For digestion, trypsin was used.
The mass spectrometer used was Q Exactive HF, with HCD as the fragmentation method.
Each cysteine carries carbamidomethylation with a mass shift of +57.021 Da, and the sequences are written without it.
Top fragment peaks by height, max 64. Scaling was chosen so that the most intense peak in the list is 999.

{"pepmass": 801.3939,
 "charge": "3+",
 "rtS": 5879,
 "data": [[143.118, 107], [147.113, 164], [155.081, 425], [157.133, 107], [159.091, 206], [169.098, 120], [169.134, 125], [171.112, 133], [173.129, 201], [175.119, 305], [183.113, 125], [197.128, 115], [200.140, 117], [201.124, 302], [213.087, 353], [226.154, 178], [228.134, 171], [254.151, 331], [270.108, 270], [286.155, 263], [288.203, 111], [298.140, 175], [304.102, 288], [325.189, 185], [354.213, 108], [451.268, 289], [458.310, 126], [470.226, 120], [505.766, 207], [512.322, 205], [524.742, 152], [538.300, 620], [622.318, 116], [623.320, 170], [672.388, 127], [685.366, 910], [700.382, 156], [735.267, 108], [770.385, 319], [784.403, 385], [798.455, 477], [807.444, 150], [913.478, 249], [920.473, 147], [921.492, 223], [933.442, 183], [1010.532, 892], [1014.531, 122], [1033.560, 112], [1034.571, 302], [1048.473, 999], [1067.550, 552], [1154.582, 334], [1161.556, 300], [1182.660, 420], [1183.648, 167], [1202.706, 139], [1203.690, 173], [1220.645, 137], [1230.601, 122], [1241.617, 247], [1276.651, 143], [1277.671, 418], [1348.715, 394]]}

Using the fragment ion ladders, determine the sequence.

Precursor neutral mass is 2401.160 Da (m/z 801.3939, charge state 3+).

y series from the C-terminal end, starting value H2O + H+ (19.018):
y1 175.119: +156.101 = R
y2 288.203: +113.084 = L/I
y4 538.300: +250.097 = a gap that could be S + Y
y5 685.366: +147.066 = F
y6 798.455: +113.089 = L/I
y7 913.478: +115.023 = D
y8 1010.532: +97.054 = P
y9 1067.550: +57.018 = G
y10 1154.582: +87.032 = S
y11 1241.617: +87.035 = S
Between the last y ion and the whole peptide (MH+): 1160.55 = an unresolved gap

b ladder as read from the N-terminus, with a proton (1.007) as the base:
b2 201.124: +200.117 = a gap that could be L/I + S, or T + V
b4 451.268: +250.144 = a gap that could be H + L/I
b6 623.320: +172.052 = a gap that could be D + G
b7 770.385: +147.065 = F
b8 933.442: +163.057 = Y
b9 1048.473: +115.031 = D
b10 1161.556: +113.083 = L/I

From these steps alone: (200.117 Da)(250.144 Da)(172.052 Da)FYDLSSGPDLF(250.097 Da)LR. L is written for L/I.

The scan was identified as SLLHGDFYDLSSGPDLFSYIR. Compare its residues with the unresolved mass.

SL accounts for the 200.117 gap (calc. 200.116).
LH accounts for the 250.144 gap (calc. 250.143).
GD accounts for the 172.052 gap (calc. 172.048).
SY accounts for the 250.097 gap (calc. 250.095).
Whole peptide: calculated 2401.159 Da, measured 2401.160.

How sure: confident, 99%
Peaks accounted for: b9 (1048.473) | y5 (685.366) | y8 (1010.532) | y4 (538.300) | y9 (1067.550) | y6 (798.455) | int. GP (155.081) | int. PD (213.087) | y10 (1154.582) | b7 (770.385) | y1 (175.119) | b2 (201.124) | b10 (1161.556) | b4 (451.268) | int. GPD (270.108) | y7 (913.478) | y11 (1241.617) | y8^2 (505.766) | a2 (173.129) | b8 (933.442) | b6 (623.320) | b9^2 (524.742) | b2-18 (183.113) | y2 (288.203)